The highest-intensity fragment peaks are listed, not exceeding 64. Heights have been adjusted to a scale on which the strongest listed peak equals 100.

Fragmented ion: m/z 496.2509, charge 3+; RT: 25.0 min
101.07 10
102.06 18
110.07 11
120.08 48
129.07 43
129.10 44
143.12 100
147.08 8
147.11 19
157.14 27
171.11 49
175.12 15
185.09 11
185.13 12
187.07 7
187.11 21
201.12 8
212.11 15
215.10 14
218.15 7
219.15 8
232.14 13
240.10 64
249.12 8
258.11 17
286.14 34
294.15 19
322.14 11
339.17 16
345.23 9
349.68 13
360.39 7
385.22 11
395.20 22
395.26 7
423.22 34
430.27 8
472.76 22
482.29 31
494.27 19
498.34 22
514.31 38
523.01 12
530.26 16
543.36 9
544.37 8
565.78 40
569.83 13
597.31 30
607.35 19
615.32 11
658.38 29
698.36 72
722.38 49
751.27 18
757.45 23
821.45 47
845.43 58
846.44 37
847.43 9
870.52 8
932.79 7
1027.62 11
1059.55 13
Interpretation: EQVADVFTDHLGR
Posterior probability: 99%
Close rivals: none
Modifications: none | Elemental formula: C64H99N19O22 | Precursor error: +6.5 ppm | Share of listed intensity explained: 41% | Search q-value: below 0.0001 | From protein: Lactate utilization protein B (DEACI_1652, A0A8S0W7P8) | Organism: Acididesulfobacillus acetoxydans
Interpreted peaks: 101.07 = Imm-Q, 102.06 = a1, 110.07 = Imm-H, 120.08 = Imm-F, 175.12 = y1, 232.14 = y2, 240.10 = b2-H2O, 258.11 = b2, 286.14 = int. VAD, 339.17 = b3-H2O, 345.23 = y3, 349.68 = y6²⁺, 423.22 = y7²⁺, 472.76 = y8²⁺, 482.29 = y4, 530.26 = y9²⁺, 565.78 = y10²⁺, 597.31 = y5, 615.32 = y11²⁺, 698.36 = y6, 845.43 = y7, 1059.55 = y9

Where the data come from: The sample material stems from Acididesulfobacillus acetoxydans. Conditions of this sample: strain: DSM 29876; material: cells; medium: anoxic basal medium with glycerol and yeast extract; time: mid-exponential phase; treatment: sulfate as electron acceptor (20 mM sulfate). Protease: trypsin. Instrument used: Orbitrap Exploris 480. Fragmentation used: HCD.